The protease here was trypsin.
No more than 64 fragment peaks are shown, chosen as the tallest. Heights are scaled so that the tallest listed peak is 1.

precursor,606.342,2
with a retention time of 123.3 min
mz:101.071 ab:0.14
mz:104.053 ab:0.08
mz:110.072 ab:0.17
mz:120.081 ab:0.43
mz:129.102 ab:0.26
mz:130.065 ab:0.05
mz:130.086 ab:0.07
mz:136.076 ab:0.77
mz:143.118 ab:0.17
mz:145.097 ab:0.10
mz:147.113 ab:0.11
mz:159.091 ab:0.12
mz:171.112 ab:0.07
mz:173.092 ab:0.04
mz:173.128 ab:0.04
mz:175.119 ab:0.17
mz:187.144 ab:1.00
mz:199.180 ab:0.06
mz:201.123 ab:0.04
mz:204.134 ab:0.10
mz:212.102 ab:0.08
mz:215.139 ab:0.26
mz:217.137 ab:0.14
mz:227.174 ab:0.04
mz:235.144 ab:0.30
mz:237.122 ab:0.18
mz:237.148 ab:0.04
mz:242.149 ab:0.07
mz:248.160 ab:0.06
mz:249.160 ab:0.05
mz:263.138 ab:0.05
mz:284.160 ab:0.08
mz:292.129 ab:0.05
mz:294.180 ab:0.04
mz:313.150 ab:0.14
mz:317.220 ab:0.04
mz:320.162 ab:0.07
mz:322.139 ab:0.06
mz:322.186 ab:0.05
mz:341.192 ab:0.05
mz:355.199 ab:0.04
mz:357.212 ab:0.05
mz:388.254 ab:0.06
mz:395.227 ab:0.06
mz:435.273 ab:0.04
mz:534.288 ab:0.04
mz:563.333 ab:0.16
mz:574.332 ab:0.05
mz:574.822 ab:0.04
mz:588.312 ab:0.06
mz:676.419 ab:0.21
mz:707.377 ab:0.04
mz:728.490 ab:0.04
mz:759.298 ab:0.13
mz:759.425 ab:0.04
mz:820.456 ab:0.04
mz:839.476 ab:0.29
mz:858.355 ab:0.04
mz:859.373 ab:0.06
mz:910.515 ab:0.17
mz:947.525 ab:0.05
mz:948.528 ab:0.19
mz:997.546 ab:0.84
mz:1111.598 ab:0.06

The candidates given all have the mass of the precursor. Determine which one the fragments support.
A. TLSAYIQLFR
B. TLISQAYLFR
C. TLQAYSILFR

TLSAYIQLFR, option A. Tally of matched b and y ions: 9 for A, 5 for B and 5 for C.

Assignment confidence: 99%
Assignments: 101.07 immonium Q | 120.08 immonium F | 136.08 immonium Y | 173.13 int LS-CO | 175.12 y1 | 187.14 a2 | 201.12 int LS | 215.14 b2 | 242.15 int IQ | 284.16 b3-H2O | 322.14 int SAY | 322.19 y2 | 355.20 b4-H2O | 435.27 y3 | 563.33 y4 | 676.42 y5 | 839.48 y6 | 910.52 y7 | 997.55 y8